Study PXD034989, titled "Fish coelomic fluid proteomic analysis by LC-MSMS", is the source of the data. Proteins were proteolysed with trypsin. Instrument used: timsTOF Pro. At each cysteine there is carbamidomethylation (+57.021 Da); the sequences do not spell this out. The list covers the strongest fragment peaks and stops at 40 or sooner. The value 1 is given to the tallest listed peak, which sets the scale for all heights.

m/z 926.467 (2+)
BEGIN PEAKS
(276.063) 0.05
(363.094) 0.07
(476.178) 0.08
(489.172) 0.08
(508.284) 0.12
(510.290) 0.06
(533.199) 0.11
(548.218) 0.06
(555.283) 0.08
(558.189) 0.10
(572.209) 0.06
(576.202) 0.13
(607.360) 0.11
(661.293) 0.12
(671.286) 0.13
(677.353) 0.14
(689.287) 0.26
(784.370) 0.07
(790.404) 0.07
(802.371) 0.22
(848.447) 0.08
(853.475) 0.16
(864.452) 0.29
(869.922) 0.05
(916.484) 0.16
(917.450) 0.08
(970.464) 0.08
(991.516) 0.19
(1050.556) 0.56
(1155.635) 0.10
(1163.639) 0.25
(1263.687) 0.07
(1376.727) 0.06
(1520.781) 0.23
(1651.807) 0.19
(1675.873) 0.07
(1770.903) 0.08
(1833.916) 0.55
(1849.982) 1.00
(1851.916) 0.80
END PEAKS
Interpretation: LSCDGGVISVQEVLYGR
Assignment confidence: secure, 99%
Mods: only the fixed ones | Elemental formula: C79H130N22O27S | Theoretical neutral mass: 1850.9196 Da | Share of listed intensity explained: 52% | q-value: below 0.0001 | Measured neutral mass: 1850.919 Da | Order not shown by the fragments: C3-D4, G6-V7, S9-V10, Q11-E12, L14-R17
Peaks accounted for:
* 1851.916 = precursor
* 1050.556 = y9
* 864.452 = y7
* 689.287 = b7
* 1163.639 = y10
* 802.371 = b8
* 1651.807 = y15
* 671.286 = b7-18
* 661.293 = a7
* 508.284 = y4
* 533.199 = b5
* 607.360 = y5
* 476.178 = b4
* 917.450 = precursor-18^2
* 970.464 = b10-18
* 784.370 = b8-18
* 363.094 = int SCD
* 572.209 = b6-18
* 1376.727 = y13
* 869.922 = y16^2